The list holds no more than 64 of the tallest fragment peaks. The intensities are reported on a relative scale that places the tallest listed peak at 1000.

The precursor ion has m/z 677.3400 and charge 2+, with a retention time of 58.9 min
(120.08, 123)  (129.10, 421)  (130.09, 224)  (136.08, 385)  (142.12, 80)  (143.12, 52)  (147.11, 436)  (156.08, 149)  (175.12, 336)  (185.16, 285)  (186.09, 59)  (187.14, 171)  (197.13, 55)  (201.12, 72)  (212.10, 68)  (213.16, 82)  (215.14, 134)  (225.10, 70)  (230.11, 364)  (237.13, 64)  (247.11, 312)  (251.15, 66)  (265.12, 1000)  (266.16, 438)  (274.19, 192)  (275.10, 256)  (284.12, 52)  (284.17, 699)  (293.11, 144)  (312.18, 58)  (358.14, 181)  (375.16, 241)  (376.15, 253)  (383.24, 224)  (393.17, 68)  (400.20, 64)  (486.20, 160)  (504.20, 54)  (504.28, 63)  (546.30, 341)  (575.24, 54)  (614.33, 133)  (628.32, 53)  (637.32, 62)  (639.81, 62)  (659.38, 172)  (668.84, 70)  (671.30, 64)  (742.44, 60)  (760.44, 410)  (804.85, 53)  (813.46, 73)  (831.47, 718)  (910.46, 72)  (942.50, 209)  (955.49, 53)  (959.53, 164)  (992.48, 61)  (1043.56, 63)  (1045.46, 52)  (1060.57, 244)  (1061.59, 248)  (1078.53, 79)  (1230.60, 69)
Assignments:
147.11	y1
284.17	y2
383.24	y3
546.30	y4
659.38	y5
760.44	y6
831.47	y7
959.53	y8
1060.57	y9
293.11	b2
129.10	y1-H2O
130.09	y1-NH3
266.16	y2-H2O
813.46	y7-H2O
942.50	y8-NH3
1043.56	y9-NH3
275.10	b2-H2O
376.15	b3-H2O
504.20	b4-H2O
575.24	b5-H2O
265.12	a2
187.14	internal TI-CO
197.13	internal TI-H2O
212.10	internal TQ-H2O
215.14	internal TI
230.11	internal TQ
237.13	internal VH
375.16	internal YTQ-H2O
393.17	internal YTQ
400.20	internal YVH
136.08	immonium Y
1061.59	y9 isotope
Sequences that fit: {"EYTQATIYVHK via the M+1 peak": "90%"}
PTMs: none | Cleavages seen: 9 of 10 | Source protein: Ubiquitin carboxyl-terminal hydrolase 48 (USP48, Q86UV5) | Residues: 858-868 | Organism: Homo sapiens | Measured neutral mass: 1352.665 Da (M+1 peak) | Order not fixed by the main ion series: E1-Y2

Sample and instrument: The sample originates from Homo sapiens. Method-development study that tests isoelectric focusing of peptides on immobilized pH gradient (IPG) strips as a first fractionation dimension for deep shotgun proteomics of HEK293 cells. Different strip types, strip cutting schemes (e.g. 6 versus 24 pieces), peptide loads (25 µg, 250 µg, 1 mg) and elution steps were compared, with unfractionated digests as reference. Sample conditions: run type: fraction series; strain: HEK293; material: cells; dose: 250 µg peptide; fraction: 06. The sample was digested using trypsin. Fragmentation was carried out by HCD.